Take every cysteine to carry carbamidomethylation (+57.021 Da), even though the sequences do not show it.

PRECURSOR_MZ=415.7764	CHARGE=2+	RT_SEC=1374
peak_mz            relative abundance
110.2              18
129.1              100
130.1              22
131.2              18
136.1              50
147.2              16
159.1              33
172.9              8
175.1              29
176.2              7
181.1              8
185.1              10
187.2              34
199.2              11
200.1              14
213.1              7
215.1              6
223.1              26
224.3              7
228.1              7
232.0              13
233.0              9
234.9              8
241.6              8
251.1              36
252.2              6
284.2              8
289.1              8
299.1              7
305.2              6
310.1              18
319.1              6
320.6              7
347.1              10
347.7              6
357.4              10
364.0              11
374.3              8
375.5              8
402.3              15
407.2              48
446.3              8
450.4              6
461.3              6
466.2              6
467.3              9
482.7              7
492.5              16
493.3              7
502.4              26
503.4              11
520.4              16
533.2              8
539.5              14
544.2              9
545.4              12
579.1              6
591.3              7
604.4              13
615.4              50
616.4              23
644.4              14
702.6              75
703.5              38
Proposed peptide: KSITLLR [very likely]
Modifications: none
Explained intensity: 29%
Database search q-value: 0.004
Order not shown by the fragments: T4-L6
Assignments: y1 = 175.1 | b2-NH3 = 199.2 | precursor-H2O^2 = 407.2 | y4 = 502.4 | y4 isotope = 503.4 | y5 = 615.4 | y5 isotope = 616.4 | y6 = 702.6 | y6 isotope = 703.5

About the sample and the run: Sample origin: Methylorubrum extorquens PA1. Experimental condition: strain: PA1; material: bacterial cells. The enzyme used for digestion was trypsin. Acquisition details: instrument Orbitrap Fusion, fragmentation HCD. Fragment tolerance: 0.5 m/z.